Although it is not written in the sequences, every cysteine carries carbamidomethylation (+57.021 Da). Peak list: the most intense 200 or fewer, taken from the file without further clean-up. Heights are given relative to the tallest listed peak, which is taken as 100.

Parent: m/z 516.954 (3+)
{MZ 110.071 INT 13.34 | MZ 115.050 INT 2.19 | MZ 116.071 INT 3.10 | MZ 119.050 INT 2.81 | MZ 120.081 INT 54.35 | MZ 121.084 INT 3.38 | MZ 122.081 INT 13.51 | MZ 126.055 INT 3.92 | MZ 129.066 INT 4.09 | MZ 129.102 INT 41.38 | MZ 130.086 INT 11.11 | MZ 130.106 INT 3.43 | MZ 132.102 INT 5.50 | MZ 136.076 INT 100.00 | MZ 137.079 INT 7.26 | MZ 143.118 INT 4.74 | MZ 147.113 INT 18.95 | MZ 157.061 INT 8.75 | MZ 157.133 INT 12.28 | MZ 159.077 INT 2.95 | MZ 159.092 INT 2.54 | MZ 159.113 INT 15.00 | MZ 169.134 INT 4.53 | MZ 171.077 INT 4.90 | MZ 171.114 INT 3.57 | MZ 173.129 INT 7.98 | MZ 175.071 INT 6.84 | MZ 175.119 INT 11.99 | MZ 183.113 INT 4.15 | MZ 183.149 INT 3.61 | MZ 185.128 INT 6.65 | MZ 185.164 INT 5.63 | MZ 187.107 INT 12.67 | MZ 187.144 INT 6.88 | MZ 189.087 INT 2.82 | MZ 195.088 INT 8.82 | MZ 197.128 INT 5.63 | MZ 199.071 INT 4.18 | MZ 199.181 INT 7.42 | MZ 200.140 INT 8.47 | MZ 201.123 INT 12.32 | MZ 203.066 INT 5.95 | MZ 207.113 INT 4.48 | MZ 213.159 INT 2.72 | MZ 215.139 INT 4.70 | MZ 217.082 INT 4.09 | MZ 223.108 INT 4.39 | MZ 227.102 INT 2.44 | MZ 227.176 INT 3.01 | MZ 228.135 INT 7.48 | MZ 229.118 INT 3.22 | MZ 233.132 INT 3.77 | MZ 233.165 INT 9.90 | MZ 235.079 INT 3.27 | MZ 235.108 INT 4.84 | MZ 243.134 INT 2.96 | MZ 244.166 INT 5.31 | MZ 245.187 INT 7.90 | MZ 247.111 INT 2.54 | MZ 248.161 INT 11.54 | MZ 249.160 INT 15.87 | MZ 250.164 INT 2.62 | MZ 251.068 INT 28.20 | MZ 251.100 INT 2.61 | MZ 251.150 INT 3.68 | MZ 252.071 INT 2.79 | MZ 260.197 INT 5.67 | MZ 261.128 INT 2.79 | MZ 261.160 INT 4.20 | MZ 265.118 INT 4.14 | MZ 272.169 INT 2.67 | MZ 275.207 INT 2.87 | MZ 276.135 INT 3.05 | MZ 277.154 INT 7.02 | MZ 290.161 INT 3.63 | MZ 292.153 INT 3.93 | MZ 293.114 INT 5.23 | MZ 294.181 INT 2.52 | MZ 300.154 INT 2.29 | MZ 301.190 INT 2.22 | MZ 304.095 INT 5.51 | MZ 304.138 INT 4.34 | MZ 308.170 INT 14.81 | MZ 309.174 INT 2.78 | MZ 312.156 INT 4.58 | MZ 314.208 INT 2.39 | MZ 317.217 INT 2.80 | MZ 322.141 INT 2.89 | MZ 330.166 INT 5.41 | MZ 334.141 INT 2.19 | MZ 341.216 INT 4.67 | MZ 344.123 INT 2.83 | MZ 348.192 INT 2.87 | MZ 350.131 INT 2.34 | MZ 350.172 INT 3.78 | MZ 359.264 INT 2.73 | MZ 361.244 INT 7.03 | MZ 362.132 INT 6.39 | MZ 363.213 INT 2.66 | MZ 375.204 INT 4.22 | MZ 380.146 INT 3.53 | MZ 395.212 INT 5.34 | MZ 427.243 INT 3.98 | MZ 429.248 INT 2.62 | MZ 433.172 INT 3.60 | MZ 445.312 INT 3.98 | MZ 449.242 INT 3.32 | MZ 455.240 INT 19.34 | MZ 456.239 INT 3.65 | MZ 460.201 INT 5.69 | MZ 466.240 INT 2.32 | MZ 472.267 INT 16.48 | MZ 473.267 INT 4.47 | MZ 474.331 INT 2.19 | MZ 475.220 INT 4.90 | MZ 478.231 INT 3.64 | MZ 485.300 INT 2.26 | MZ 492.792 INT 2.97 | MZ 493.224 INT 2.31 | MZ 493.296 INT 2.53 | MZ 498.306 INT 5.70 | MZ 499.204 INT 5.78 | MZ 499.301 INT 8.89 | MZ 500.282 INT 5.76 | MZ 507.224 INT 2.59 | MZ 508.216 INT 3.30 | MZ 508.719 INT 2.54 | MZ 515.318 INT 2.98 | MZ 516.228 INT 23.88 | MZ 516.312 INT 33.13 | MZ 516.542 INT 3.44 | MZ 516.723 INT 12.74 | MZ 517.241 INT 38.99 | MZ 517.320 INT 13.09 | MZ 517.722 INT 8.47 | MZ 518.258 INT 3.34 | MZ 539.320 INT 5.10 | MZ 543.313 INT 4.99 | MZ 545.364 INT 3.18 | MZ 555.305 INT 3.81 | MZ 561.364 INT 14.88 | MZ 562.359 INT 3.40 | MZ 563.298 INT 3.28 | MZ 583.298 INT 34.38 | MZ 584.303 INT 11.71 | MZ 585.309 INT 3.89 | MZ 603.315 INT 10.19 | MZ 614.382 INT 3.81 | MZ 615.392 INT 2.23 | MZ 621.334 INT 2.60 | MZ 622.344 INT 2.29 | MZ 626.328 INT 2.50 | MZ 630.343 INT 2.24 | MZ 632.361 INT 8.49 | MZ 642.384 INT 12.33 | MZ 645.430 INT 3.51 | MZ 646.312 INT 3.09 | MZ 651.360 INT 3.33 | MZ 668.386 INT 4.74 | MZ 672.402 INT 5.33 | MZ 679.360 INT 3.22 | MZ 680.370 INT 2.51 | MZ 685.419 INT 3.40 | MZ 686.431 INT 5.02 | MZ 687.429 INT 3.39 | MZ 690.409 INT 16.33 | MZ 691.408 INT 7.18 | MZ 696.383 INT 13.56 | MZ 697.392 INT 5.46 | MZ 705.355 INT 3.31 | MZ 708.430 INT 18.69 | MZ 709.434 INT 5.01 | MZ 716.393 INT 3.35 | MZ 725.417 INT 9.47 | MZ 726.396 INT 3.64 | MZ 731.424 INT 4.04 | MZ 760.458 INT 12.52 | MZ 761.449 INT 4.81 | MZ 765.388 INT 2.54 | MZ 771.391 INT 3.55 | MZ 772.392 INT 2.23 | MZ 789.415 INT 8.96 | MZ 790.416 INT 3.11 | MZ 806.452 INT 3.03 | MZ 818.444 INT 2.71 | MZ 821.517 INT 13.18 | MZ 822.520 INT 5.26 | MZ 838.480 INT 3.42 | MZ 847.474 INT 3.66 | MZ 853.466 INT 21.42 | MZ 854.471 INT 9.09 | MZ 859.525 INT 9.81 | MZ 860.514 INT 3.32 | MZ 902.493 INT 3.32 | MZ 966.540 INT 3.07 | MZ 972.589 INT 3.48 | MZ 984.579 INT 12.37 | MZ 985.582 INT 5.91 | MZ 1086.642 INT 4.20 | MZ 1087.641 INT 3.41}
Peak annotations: 110.071: imm. H, 116.071: y2-NH3(2+), 120.081: imm. F, 121.084: imm. F isotope, 129.102: y1-H2O, 130.086: y1-NH3, 130.106: y1-H2O isotope, 136.076: imm. Y, 137.079: imm. Y isotope, 147.113: y1, 195.088: b2, 248.161: y2, 290.161: b3-H2O, 292.153: b5(2+), 308.170: b3, 309.174: b3 isotope, 312.156: int. ESL-H2O, 314.208: int. SLL, 330.166: int. ESL, 361.244: y3, 362.132: int. YES-H2O, 380.146: int. YES, 427.243: a4, 455.240: b4, 456.239: b4 isotope, 474.331: y4, 555.305: a5, 561.364: y5, 583.298: b5, 584.303: b5 isotope, 585.309: b5 2nd isotope, 668.386: a6, 679.360: b6-NH3, 690.409: y6, 691.408: y6 isotope, 696.383: b6, 697.392: b6 isotope, 853.466: y7, 854.471: y7 isotope
Ranked matches:
1) HGIFQIYESLLTK, 0.99
Molecular formula: C73H113N17O20
Monoisotopic mass: 1547.8348 Da
Order not shown by the fragments: H1-G2
Apparently also in the isolation window: KSDFLNLVDSIGLK/3 at m/z 516.96, with 260.197: y2, 317.217: y3, 478.231: b4, 632.361: y6, 705.355: b6, 818.444: b7

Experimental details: Sample organism: Pocillopora acuta. Conditions of this sample: material: whole larvae (pool of 10); time: planula larva. Proteins were cut into peptides with trypsin. MS instrument: Q Exactive HF | fragmentation: HCD.